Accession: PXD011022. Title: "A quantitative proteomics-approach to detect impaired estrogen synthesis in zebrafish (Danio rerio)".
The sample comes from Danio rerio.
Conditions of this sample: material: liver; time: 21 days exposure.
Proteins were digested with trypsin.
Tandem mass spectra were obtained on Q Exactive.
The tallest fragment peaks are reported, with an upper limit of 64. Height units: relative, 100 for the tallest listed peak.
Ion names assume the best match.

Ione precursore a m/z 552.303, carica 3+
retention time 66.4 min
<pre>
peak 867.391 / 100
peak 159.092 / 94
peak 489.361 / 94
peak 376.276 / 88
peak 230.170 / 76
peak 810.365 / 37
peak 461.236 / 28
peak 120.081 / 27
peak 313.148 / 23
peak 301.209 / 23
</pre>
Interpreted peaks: y1 +K[TMT6plex] at 376.276 | y2 +I at 489.361 | b1 +[TMT6plex]-A at 301.209 | b2 +C[Carbamidomethyl] at 461.236 | b5 +YEG at 810.365 | b6 +G at 867.391 | Imm-W at 159.092 | intact tag at 230.170
Shortlist:
  [TMT6plex]-AC[Carbamidomethyl]YEGGWLIK[TMT6plex], 0.99
Mods: a TMT 6/10/11-plex tag on the N-terminus, carbamidomethylation on C2 and a TMT 6/10/11-plex tag on K10 | Elemental formula: C71[13C]8H121N15[15N]2O19S | Explained intensity: 91% | Bond coverage: 6 of 9 | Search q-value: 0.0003 | Protein's organism: Danio rerio | Precursor neutral mass: 1653.887 Da | Order not fixed by the main ion series: Y3-G5, W7-L8